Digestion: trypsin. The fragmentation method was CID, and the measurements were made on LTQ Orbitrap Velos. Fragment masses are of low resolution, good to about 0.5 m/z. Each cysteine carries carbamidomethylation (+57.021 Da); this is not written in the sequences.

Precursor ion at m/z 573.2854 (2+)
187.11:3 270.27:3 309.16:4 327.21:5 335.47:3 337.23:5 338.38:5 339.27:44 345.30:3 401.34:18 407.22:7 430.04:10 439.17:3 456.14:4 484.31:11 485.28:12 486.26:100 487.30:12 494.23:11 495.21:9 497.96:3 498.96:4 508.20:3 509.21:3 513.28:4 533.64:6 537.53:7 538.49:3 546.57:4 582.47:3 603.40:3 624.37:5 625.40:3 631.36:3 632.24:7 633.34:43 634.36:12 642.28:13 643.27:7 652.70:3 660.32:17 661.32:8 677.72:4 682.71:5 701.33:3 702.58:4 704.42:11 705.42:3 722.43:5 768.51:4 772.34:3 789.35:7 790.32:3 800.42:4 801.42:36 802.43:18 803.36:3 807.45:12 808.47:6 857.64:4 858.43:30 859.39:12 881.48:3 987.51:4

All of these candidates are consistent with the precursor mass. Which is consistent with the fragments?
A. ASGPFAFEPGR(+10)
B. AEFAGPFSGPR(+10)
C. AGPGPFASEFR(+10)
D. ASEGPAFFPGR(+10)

D. b and y ions matched to peaks: 5 for A, 4 for B, 2 for C and 15 for D.

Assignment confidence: very strong
Peaks accounted for: y4 at 486.26; y3 at 339.27; y5 at 633.34; y7 at 801.42; y8 at 858.43; y7 isotope at 802.43; y7++ at 401.34; b7 at 660.32; b7-H2O at 642.28; y5 isotope at 634.36; a6 or y9-H2O++ at 485.28; y8 isotope at 859.39; y4 isotope at 487.30; b8 at 807.45; y9++ at 494.23; y6 at 704.42; y8++ at 430.04; b7 isotope at 661.32; b8-H2O at 789.35; b7-H2O isotope at 643.27; b8 isotope at 808.47; b4-H2O at 327.21; y9 at 987.51; b6 at 513.28; b3-H2O at 270.27; y6 isotope at 705.42; b4 at 345.30; b8-H2O isotope at 790.32